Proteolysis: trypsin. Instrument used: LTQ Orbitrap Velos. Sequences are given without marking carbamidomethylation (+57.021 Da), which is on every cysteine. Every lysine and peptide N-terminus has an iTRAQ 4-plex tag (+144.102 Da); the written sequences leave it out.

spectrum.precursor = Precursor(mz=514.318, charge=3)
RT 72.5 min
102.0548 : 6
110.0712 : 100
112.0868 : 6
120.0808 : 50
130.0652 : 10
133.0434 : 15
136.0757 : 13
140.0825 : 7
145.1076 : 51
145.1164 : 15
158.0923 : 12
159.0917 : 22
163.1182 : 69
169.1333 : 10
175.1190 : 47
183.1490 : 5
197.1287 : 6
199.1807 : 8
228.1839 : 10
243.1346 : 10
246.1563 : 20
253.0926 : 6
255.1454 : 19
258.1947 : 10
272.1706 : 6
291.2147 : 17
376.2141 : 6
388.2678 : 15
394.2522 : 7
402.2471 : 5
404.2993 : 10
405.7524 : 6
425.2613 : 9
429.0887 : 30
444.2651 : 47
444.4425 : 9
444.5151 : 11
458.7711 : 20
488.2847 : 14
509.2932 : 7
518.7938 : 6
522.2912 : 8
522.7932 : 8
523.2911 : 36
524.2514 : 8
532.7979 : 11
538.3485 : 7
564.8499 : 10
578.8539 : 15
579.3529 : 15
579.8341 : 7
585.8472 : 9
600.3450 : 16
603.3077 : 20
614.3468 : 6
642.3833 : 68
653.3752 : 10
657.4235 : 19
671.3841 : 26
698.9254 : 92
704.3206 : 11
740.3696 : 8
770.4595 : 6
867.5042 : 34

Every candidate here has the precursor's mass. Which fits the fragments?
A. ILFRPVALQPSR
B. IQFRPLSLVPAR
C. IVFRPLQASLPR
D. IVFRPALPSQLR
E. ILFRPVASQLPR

E = ILFRPVASQLPR. Matched b and y ions by option: 8 for A, 4 for B, 6 for C, 4 for D and 10 for E.

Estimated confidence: 99%
Matched peaks: {"y1": 175.1190, "y2": 272.1706, "y5": 600.3450, "y6": 671.3841, "y7": 770.4595, "y8": 867.5042, "y10 2+": 585.8472, "y11 2+": 642.3833, "b1": 258.1947, "b9 2+": 578.8539, "y1-NH3": 158.0923, "y2-NH3": 255.1454, "y6-H2O": 653.3752, "b4-NH3": 657.4235, "immonium R-NH3": 112.0868, "immonium F": 120.0808, "tag ion": 145.1076, "b9 2+ isotope": 579.3529}